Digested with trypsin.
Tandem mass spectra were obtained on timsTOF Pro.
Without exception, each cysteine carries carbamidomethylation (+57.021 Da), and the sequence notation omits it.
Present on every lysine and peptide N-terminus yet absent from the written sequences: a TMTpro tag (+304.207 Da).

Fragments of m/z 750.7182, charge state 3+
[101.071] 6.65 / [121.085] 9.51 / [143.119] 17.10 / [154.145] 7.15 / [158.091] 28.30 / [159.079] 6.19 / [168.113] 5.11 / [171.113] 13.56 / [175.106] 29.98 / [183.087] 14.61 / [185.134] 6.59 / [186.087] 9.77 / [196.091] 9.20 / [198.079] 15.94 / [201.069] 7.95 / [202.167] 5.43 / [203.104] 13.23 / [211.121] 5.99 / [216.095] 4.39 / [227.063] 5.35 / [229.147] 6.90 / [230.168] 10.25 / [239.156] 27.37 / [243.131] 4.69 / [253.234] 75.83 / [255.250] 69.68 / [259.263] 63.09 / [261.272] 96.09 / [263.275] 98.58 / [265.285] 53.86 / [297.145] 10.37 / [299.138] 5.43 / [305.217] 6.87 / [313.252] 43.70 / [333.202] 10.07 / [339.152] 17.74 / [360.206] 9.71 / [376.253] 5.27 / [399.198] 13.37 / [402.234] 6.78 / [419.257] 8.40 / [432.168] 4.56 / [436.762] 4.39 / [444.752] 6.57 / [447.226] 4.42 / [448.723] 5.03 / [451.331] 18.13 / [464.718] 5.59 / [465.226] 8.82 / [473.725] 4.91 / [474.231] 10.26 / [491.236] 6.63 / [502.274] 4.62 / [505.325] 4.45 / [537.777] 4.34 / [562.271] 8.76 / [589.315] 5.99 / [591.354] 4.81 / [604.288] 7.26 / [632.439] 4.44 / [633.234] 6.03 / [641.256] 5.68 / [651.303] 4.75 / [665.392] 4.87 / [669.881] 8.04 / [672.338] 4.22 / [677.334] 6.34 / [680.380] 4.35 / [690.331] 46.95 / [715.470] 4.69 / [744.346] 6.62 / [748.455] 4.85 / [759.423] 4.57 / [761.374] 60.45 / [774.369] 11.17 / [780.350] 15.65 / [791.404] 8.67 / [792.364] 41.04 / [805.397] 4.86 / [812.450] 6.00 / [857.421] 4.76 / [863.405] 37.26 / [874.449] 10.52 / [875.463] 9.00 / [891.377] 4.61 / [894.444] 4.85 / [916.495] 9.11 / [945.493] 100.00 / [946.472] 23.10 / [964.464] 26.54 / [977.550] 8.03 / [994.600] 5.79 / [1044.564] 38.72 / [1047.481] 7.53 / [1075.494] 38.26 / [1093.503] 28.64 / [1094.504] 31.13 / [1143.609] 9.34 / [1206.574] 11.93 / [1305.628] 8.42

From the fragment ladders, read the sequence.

Precursor: m/z 750.7182; charge: 3+; neutral mass: 2249.133 Da.

The y ions, taken from the C-terminus, build up from water plus a proton (19.018):
y ion 360.206: +341.188 = residues left unassigned
y ion 491.236: +131.030 = M
y ion 562.271: +71.035 = A
y ion 690.331: +128.060 = Q
y ion 761.374: +71.043 = A
y ion 874.449: +113.075 = L/I
y ion 945.493: +71.044 = A
y ion 1044.564: +99.071 = V
What is left from the last y ion to MH+: 1205.58 = residues left unassigned

Here is the b series, read from the N-terminus and starting from a proton (1.007):
b1 419.257: +418.250 = N with the terminal +304.21
b3 677.334: +258.077 = a gap consistent with E + E
b4 792.364: +115.030 = D
b5 863.405: +71.041 = A
b6 964.464: +101.059 = T
b7 1093.503: +129.039 = E
b8 1206.574: +113.071 = L/I
b9 1305.628: +99.054 = V

Combined: N[gap 258.077]DATELVALAQAM[gap 341.188]. These steps give only the mass of each gap. L = Leu or Ile.

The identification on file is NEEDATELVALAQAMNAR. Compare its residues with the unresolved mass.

Gap 258.077 -> EE (258.085)
Gap 341.188 -> NAR (341.181)
Its calculated mass is 2249.128 Da, and the precursor gives 2249.133.

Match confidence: near certain, 99%
Peaks accounted for: 101.071 (immonium Q) | 158.091 (y1-NH3) | 360.206 (y3) | 419.257 (b1) | 491.236 (y4) | 562.271 (y5) | 677.334 (b3) | 690.331 (y6) | 744.346 (y7-NH3) | 761.374 (y7) | 774.369 (b4-H2O) | 792.364 (b4) | 857.421 (y8-NH3) | 863.405 (b5) | 874.449 (y8) | 945.493 (y9) | 964.464 (b6) | 1044.564 (y10) | 1075.494 (b7-H2O) | 1093.503 (b7) | 1094.504 (b7 13C) | 1206.574 (b8) | 1305.628 (b9)